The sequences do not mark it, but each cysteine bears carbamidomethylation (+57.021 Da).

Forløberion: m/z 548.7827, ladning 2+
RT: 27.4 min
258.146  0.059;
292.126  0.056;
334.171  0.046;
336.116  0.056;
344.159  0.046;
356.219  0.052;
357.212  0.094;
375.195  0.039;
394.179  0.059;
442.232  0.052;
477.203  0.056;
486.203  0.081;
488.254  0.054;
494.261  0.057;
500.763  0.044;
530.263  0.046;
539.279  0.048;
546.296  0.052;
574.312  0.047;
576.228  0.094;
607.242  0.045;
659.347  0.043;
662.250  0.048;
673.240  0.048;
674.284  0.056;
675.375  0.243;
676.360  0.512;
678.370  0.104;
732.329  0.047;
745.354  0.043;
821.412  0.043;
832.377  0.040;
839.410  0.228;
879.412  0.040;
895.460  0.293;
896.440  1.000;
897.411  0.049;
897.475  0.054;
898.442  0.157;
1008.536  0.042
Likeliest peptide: SLGYATQ(deam)EVK - outside chance, 35% or other - favoured, 65%
Observed mass: 1095.551 Da
Explained peaks:
258.146: b(3)
357.212: y(3)-H2O
676.360: y(6)
821.412: y(7)-H2O
839.410: y(7)
879.412: y(8)-NH3
896.440: y(8)

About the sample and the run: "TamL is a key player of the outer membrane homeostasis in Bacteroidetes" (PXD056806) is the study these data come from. Derived from Flavobacterium johnsoniae. The study asks what the TamA-like lipoprotein TamL does in the Bacteroidota Flavobacterium johnsoniae, using an IPTG-controlled TamL depletion strain. Cells were grown with IPTG (TamL expressed) or without it (TamL depleted), and outer membrane fractions and outer membrane vesicles were compared by label-free proteomics, with lipidomics and pull-downs as further analyses. Sample conditions: medium: CYE medium. The protease used was trypsin. Which instrument? timsTOF Pro.